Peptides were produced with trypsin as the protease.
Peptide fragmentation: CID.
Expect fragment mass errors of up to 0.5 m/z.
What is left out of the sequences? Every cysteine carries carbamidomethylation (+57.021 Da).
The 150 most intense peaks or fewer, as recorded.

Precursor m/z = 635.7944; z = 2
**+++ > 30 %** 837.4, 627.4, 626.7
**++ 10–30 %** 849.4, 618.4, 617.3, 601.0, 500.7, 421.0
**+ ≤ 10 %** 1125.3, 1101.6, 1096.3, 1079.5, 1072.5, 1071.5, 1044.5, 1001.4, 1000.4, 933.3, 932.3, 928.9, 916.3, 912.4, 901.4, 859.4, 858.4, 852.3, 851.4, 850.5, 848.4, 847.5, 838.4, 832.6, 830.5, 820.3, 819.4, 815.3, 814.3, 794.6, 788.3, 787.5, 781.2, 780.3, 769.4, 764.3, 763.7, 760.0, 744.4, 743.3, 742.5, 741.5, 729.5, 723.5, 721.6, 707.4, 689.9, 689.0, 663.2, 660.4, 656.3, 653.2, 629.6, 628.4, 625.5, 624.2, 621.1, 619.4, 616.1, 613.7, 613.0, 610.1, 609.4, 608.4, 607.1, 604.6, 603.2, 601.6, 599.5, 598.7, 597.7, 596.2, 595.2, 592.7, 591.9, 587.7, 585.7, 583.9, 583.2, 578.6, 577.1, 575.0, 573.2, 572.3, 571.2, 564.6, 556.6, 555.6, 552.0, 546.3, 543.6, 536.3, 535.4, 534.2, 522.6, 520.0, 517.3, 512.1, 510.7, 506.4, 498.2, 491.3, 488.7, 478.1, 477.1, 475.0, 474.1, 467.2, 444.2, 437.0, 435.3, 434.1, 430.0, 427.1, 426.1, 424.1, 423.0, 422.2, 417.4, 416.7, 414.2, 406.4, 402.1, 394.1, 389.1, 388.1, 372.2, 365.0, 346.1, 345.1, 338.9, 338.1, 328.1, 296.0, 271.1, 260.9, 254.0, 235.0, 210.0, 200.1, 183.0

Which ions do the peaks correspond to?
y2+ +YR = 338.1; y3+ +E = 467.2; y4+ +Q = 595.2; y6+ +GQ = 780.3; y7+ +G = 837.4; y8+ +Y = 1000.4; y8++ = 500.7; y9+ +A = 1071.5; y9++ = 536.3; b9+ = 933.3; y4-H2O+ = 577.1; y7-NH3+ = 820.3; b5-NH3+ = 474.1; b9-NH3+ = 916.3; precursor-H2O++ = 626.7; b5-NH3+ 13C = 475.0; y4+ 13C = 596.2; y6+ 13C = 781.2; y7+ 13C = 838.4; y8+ 13C = 1001.4

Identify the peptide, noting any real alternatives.
QAAYGGQQEYR (prob. 99%)

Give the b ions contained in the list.
b9.

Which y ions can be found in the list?
y2, y3, y4, y6, y7, y8 and y9.

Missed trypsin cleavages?
None were missed.